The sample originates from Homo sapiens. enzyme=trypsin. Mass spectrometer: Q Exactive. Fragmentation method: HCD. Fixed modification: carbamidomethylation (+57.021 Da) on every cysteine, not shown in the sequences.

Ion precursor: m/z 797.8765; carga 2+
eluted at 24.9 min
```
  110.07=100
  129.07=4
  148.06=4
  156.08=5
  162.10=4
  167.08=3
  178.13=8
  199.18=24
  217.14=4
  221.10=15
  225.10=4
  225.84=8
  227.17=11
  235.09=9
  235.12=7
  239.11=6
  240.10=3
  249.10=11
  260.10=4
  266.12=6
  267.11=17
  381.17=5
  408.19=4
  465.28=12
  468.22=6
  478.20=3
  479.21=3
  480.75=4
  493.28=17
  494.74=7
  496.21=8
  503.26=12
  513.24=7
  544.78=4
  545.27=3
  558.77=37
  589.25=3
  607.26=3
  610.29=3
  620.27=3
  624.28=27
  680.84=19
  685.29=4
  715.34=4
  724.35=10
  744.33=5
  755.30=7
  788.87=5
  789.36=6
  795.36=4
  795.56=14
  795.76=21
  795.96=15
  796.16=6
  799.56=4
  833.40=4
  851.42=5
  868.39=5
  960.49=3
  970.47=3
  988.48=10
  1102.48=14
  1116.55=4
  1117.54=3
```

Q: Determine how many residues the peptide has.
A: Peptide length = 14 residues.

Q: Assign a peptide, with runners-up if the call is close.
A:
- LIEHPSSSHQMLSE [confident, 99%]

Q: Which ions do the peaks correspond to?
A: imm(H) (110.07); y1 (148.06); a2 (199.18); int(SH) (225.10); b2 (227.17); y2 (235.09); int(HP) (235.12); int(EH-CO) (239.11); int(EH-H2O) (249.10); int(QM) (260.10); int(HQ) (266.12); int(EH) (267.11); a4 (465.28); y4 (479.21); b4 (493.28); b9++ (494.74); int(PSSSH) (496.21); b10++ (558.77); y5-H2O (589.25); y11++ (620.27); b11++ (624.28); b12++ (680.84); b13-H2O++ (715.34); b13++ (724.35); y6 (744.33); prec-H2O++ (788.87); prec-NH3++ (789.36); b8-H2O (833.40); b8 (851.42); a9 (960.49); b9-H2O (970.47); b9 (988.48); y10 (1102.48); b10 (1116.55)

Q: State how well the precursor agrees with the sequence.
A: The calculated value is m/z 797.8801, and the resulting error is -4.5 ppm.

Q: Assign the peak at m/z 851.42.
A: The ion b8 accounts for m/z 851.42: the first 8 residues (LIEHPSSS), charge 1+.

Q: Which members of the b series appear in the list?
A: b2, b4, b8, b9, b10, b11, b12 and b13.